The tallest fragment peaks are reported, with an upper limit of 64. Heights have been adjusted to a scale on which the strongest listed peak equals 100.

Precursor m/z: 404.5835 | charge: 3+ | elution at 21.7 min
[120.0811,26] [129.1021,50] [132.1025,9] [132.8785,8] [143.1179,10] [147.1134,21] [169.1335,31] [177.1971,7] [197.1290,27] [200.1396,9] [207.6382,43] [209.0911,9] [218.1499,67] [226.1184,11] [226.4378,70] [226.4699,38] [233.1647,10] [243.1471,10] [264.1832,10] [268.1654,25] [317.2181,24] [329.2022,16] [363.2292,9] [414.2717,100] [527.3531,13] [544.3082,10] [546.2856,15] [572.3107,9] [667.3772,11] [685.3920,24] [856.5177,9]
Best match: INKESLLPVAK, almost certain
Mods: none
Molecular formula: C55H98N14O16
Monoisotopic mass: 1210.7285 Da
Precursor mass error: +0.1 ppm
Bond coverage: 7 of 10
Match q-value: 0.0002
Source protein: UTP--glucose-1-phosphate uridylyltransferase (UGP2, Q16851)
Location: 196-206
Fragment assignments: 414.2717 [y4], 218.1499 [y2], 129.1021 [y1-H2O], 207.6382 [y4++], 169.1335 [internal PV-CO], 197.1290 [internal PV], 268.1654 [internal PVA], 685.3920 [b6], 317.2181 [y3], 147.1134 [y1], 527.3531 [y5], 667.3772 [b6-H2O], 544.3082 [a5], 264.1832 [y5++], 243.1471 [internal NK], 856.5177 [y8], 572.3107 [b5], 200.1396 [a2]

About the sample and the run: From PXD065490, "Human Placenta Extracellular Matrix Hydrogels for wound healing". The sample under study is from Homo sapiens. Conditions of this sample: material: decellularized placental extracellular matrix. The proteins were cleaved with trypsin. The instrument was Orbitrap Exploris 480.